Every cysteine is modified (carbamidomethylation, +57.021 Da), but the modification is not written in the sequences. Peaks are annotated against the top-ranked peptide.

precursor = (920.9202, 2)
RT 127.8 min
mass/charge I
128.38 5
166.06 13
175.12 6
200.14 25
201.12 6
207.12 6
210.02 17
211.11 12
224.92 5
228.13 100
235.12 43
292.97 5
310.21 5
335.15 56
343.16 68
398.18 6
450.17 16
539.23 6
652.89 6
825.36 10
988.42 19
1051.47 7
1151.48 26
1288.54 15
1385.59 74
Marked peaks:
* 175.12 = y1
* 200.14 = a2
* 207.12 = PH-CO internal
* 211.11 = b2-NH3
* 228.13 = b2
* 235.12 = PH internal
* 335.15 = y2
* 343.16 = b3
* 398.18 = PHY internal
* 450.17 = y3
* 825.36 = y6
* 988.42 = y7
* 1151.48 = y8
* 1288.54 = y9
* 1385.59 = y10
Top candidate: NLDIPHYYLFDDCR
Probability correct: 99%
Modified residues: only the fixed ones
Formula: C83H117N21O25S
Error: +0.4 ppm
Explained intensity: 86%
Backbone bonds with an ion: 10 of 13
From protein: Dihydrolipoamide acetyltransferase component of pyruvate dehydrogenase complex (LtaPh_3627200, A0A640KUM4)
Location: 250-263
Residues whose order the peaks leave open: N1-L2, L9-D11

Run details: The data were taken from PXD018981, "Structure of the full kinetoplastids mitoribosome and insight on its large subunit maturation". The study's record names Leishmania tarentolae and Trypanosoma cruzi cruzi. The enzyme used for digestion was trypsin. Measured on Q Exactive.